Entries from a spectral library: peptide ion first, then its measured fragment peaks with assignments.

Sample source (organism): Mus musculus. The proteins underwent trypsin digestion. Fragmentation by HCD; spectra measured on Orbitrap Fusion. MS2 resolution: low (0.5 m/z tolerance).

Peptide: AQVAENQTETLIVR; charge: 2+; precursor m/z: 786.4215
129.2 / 28%
136.1 / 9%
147.1 / 9%
159.1 / 11%
175.1 / 18% [y1]
183.1 / 15% [b2-17]
200.1 / 66% [b2]
201.2 / 11%
240.1 / 18%
258.1 / 14%
274.2 / 13% [y2]
299.2 / 29% [b3]
300.2 / 15%
329.2 / 7%
353.2 / 10% [b4-17]
370.2 / 10% [b4]
381.3 / 7%
387.3 / 13% [y3]
442.3 / 7%
443.3 / 7%
500.4 / 6% [y4]
544.3 / 8%
557.3 / 8%
571.0 / 24%
572.0 / 8%
580.3 / 16%
601.5 / 19% [y5]
615.3 / 8%
645.4 / 11%
673.5 / 8%
686.5 / 11%
687.5 / 18%
730.4 / 27% [y6]
753.5 / 56%
758.5 / 100%
807.3 / 6%
831.5 / 29% [y7]
832.6 / 10% [y7 M+1]
843.4 / 13%
893.7 / 6%
902.5 / 7%
943.6 / 12%
959.6 / 19% [y8]
960.6 / 11% [y8 M+1]
971.5 / 7% [b9]
972.6 / 9%
1000.6 / 6%
1043.6 / 7%
1056.8 / 6%
1073.6 / 33% [y9]
1074.6 / 15% [y9 M+1]
1085.5 / 7%
1129.6 / 10%
1136.6 / 9%
1140.6 / 17%
1141.6 / 12%
1185.7 / 6%
1200.6 / 10%
1202.7 / 32% [y10]
1203.7 / 17% [y10 M+1]
1273.7 / 48% [y11]
1274.8 / 26% [y11 M+1]
1372.7 / 26% [y12]
1373.7 / 15% [y12 M+1]
Confidence: 0.99

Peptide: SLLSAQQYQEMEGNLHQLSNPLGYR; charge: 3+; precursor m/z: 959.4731
136.1 / 16% [Imm-Y]
157.1 / 35% [y1-18]
159.0 / 26%
173.1 / 41% [a2]
175.1 / 15% [y1]
185.1 / 38%
201.2 / 57% [b2]
212.1 / 15%
227.1 / 17%
242.1 / 24%
244.2 / 54%
298.2 / 25%
314.2 / 15% [b3]
325.2 / 11%
326.2 / 22%
341.1 / 13%
343.2 / 36%
395.2 / 13% [y3]
455.2 / 30%
537.3 / 10%
554.3 / 26%
555.2 / 10%
605.4 / 22% [y5]
606.4 / 21%
671.0 / 12%
712.4 / 16%
723.4 / 15%
735.6 / 17%
740.4 / 30%
796.7 / 18%
799.6 / 18% [y14^2+]
845.7 / 95%
865.0 / 20% [y15^2+]
879.3 / 24%
892.4 / 32%
897.8 / 79%
898.6 / 80%
920.6 / 19% [y16-18^2+]
929.6 / 26% [y16^2+]
953.8 / 29% [parent-18^3+]
991.2 / 100%
993.6 / 29% [y17^2+]
1012.5 / 25%
1040.8 / 39%
1047.5 / 25% [y9]
1066.8 / 13%
1075.2 / 77% [y18^2+]
1076.2 / 24%
1130.3 / 23%
1131.1 / 32%
1139.7 / 34%
1185.8 / 23%
1194.4 / 26%
1195.2 / 33%
1203.3 / 30% [y20^2+]
1238.8 / 25% [y21^2+]
1267.8 / 72%
1268.7 / 39%
1273.8 / 24%
1282.3 / 56% [y22^2+]
1330.4 / 12%
1338.9 / 16% [y23^2+]
1340.7 / 10%
1347.4 / 20%
Confidence: 0.99

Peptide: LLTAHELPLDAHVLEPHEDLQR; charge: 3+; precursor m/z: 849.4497
129.2 / 12%
130.1 / 6%
136.1 / 11%
173.0 / 8%
175.1 / 11% [y1]
199.2 / 12% [a2]
227.1 / 8% [b2]
237.1 / 27%
251.0 / 7%
265.1 / 20%
310.3 / 7% [b3-18]
379.0 / 8%
412.2 / 11%
416.3 / 9% [y3]
447.7 / 13% [y7^2+]
450.4 / 6%
474.3 / 27%
475.2 / 14%
515.2 / 8%
531.3 / 7% [y4]
536.3 / 10% [b5]
550.3 / 7%
575.3 / 7%
588.2 / 7% [b11^2+]
642.5 / 16%
656.6 / 32% [b12^2+]
665.4 / 18% [b6]
687.8 / 11%
696.5 / 12%
699.4 / 100%
700.5 / 47%
705.7 / 19%
722.5 / 23% [y12^2+]
762.5 / 17% [b14^2+]
774.4 / 26% [y20^3+]
778.5 / 16% [b7]
812.5 / 40%
885.2 / 30% [y15^2+]
894.4 / 58% [y7]
895.4 / 28% [y7 M+1]
927.6 / 16%
941.8 / 22% [y16^2+]
964.3 / 13%
984.5 / 53%
985.6 / 29%
988.5 / 11% [b9]
1005.8 / 17%
1006.7 / 16%
1023.6 / 18% [y8]
1055.6 / 25%
1056.6 / 18%
1074.8 / 27% [y18^2+]
1105.6 / 22%
1106.6 / 18%
1136.6 / 30% [y9]
1137.6 / 17% [y9 M+1]
1160.8 / 13% [y20^2+]
1174.7 / 21% [b11]
1235.6 / 15% [y10]
1236.6 / 11% [y10 M+1]
1261.6 / 6%
1268.5 / 6%
1286.6 / 15%
1287.6 / 11%
Confidence: 0.99

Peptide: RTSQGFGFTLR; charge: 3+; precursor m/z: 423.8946
120.2 / 75% [Imm-F]
121.1 / 13%
129.1 / 12% [a1]
147.2 / 11%
175.2 / 45% [y1]
177.1 / 25%
205.1 / 8%
214.3 / 10%
228.3 / 16%
237.3 / 8% [b4^2+]
260.2 / 8%
288.3 / 24% [y2]
336.4 / 13%
344.3 / 10%
345.3 / 24% [b3]
362.3 / 22%
389.3 / 42% [y3]
390.3 / 13% [y3 M+1]
415.3 / 8%
416.3 / 9%
473.3 / 17% [b4]
485.3 / 7%
487.4 / 17%
502.3 / 27%
530.3 / 89% [b5]
531.3 / 39% [b5 M+1]
536.3 / 24% [y4]
593.4 / 100% [y5]
594.3 / 41% [y5 M+1]
632.4 / 4%
649.4 / 11%
650.4 / 5%
667.4 / 4%
677.3 / 5% [b6]
689.4 / 13%
734.4 / 13% [b7]
735.4 / 7% [b7 M+1]
740.4 / 10% [y6]
741.4 / 6% [y6 M+1]
797.5 / 10% [y7]
798.4 / 7%
Confidence: 0.99

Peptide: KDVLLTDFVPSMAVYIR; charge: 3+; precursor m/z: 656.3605
120.2 / 10% [Imm-F]
129.2 / 4%
136.1 / 4% [Imm-Y]
157.1 / 6% [y1-18]
175.2 / 7% [y1]
185.1 / 11%
215.1 / 3%
217.1 / 3%
227.1 / 3% [b2-17]
235.2 / 2%
244.2 / 3% [b2]
298.2 / 4%
316.2 / 3%
326.5 / 3%
328.2 / 3%
343.2 / 3% [b3]
364.2 / 3%
387.2 / 6%
434.3 / 2% [y3-17]
451.3 / 9% [y3]
452.4 / 3% [y3 M+1]
456.3 / 5% [b4]
460.0 / 3%
469.0 / 56% [y8^2+]
541.3 / 2%
550.4 / 12% [y4]
551.3 / 4%
569.5 / 8% [b5]
570.4 / 3% [b5 M+1]
576.4 / 3%
621.4 / 20% [y5]
622.4 / 6% [y5 M+1]
652.5 / 3% [b6-18]
670.5 / 3% [b6]
671.5 / 3%
716.6 / 3%
752.5 / 19% [y6]
753.4 / 9% [y6 M+1]
785.5 / 30% [b7]
786.5 / 13% [b7 M+1]
787.5 / 3%
819.5 / 3%
839.5 / 28% [y7]
840.5 / 12%
841.5 / 3%
849.4 / 5%
850.3 / 3%
918.5 / 9% [y8-18]
932.6 / 40% [b8]
933.6 / 20% [b8 M+1]
936.5 / 100% [y8]
937.5 / 47% [y8 M+1]
938.5 / 11%
1003.6 / 3%
1004.6 / 2%
1013.6 / 3% [b9-18]
1031.6 / 22% [b9]
1032.6 / 11% [b9 M+1]
1033.6 / 3%
1197.7 / 1% [b11-18]
1198.7 / 1%
1215.7 / 1% [b11]
Confidence: 0.99